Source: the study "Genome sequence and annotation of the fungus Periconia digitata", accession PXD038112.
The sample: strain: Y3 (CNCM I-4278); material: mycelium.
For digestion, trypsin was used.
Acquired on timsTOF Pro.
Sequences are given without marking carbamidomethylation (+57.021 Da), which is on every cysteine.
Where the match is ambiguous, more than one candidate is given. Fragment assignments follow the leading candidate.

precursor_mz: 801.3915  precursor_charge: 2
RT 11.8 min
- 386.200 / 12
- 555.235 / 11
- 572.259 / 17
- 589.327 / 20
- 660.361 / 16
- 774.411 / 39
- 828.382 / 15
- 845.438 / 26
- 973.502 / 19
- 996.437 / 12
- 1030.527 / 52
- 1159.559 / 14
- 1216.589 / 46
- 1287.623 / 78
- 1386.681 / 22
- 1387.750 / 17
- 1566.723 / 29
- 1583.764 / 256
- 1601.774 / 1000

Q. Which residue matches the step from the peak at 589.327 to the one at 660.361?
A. The two peaks differ by 71.034; this matches alanine (A), residue mass 71.037.

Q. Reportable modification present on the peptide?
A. No modification to report.

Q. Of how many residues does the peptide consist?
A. 18 amino acid residues.

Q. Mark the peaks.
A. 589.327 (y(7)); 660.361 (y(8) +A); 774.411 (y(9) +N); 845.438 (y(10) +A); 973.502 (y(11) +Q); 1030.527 (y(12) +G); 1159.559 (y(13) +E); 1216.589 (y(14) +G); 1287.623 (y(15) +A); 1386.681 (y(16) +V); 386.200 (b(4)); 572.259 (b(6) +GE); 828.382 (b(9) +GQA); 555.235 (b(6)-NH3); 996.437 (b(11)-NH3); 1601.774 (p)

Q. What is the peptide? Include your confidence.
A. {"QSVAGEGQANASAGIGGK": 0.99}

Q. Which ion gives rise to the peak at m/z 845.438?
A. It is y(10) at m/z 845.438: the last 10 residues (ANASAGIGGK), charge 1+.